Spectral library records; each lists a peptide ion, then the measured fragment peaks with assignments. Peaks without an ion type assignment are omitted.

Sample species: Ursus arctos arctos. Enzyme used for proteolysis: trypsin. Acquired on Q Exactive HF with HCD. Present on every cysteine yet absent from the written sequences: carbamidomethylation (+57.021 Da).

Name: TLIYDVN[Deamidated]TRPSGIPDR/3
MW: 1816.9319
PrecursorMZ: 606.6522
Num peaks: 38
136.076 11 imm(Y)
158.093 2 y1-NH3
175.119 33 y1
187.144 100 a2
213.088 2 internal PD
215.140 51 b2
249.160 11 internal IY-CO
258.156 2 internal TR
273.120 1 y2-NH3
277.155 2 internal IY
279.097 3 internal YD
310.214 1 b3-H2O
328.223 5 b3
370.173 9 y3-NH3
387.199 10 y3
392.183 5 internal IYD
449.250 1 y8++
472.250 1 internal VN[Deamidated]TR
490.770 2 y9-H2O++
491.261 1 y9-NH3++
499.774 77 y9++
567.283 1 internal PSGIPD
644.338 3 y6
655.824 2 y12-NH3++
664.336 34 y12++
723.377 3 y7-H2O
724.364 2 y7-NH3
736.867 2 y13-H2O++
741.390 38 y7
745.868 75 y13++
793.408 3 y14-H2O++
793.895 2 y14-NH3++
802.411 76 y14++
858.957 2 y15++
981.510 3 y9-NH3
1096.537 3 y10-NH3
1195.612 1 y11-NH3
1310.649 2 y12-NH3
Confidence in the match: 0.99